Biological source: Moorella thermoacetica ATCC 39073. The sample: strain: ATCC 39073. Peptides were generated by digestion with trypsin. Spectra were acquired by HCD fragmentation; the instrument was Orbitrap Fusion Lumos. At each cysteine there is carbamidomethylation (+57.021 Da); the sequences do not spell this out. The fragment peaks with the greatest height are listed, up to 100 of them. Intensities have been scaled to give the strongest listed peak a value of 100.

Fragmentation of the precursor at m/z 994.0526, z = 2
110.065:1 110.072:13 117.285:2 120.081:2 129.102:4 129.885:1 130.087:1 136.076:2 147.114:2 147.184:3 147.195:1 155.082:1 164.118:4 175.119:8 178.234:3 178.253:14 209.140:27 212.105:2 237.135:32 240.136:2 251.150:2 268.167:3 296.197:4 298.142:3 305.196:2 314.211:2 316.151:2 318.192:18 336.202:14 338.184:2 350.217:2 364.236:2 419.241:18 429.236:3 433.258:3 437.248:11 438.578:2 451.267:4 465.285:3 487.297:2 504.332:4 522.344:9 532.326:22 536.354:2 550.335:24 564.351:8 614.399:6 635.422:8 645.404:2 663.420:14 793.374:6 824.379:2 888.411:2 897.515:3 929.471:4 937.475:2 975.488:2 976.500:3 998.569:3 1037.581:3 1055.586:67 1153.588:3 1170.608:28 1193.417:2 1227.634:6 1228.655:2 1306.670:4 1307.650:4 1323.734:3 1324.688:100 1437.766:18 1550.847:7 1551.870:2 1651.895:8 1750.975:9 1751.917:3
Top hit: HVVTLIPGDGTGPELIAAAR
ID confidence: 99%
Monoisotopic mass: 1986.0898 Da
Mass error: +0.4 ppm
Intensity explained: 79%
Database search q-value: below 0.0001
Precursor neutral mass: 1986.091 Da
Peak labels:
ion	m/z
imm H	110.072
internal-PG	155.082
y1	175.119
a2	209.140
b2	237.135
internal-IPG	268.167
b3-H2O	318.192
b3	336.202
b4-H2O	419.241
b4	437.248
a5	522.344
b5-H2O	532.326
b5	550.335
y6	614.399
a6	635.422
b6-H2O	645.404
b6	663.420
y9	897.515
y10	998.569
y11-H2O	1037.581
y11	1055.586
y12-NH3	1153.588
y12	1170.608
y13	1227.634
y14-H2O	1306.670
y14-NH3	1307.650
y14	1324.688
y15	1437.766
y16	1550.847
y17	1651.895
y18	1750.975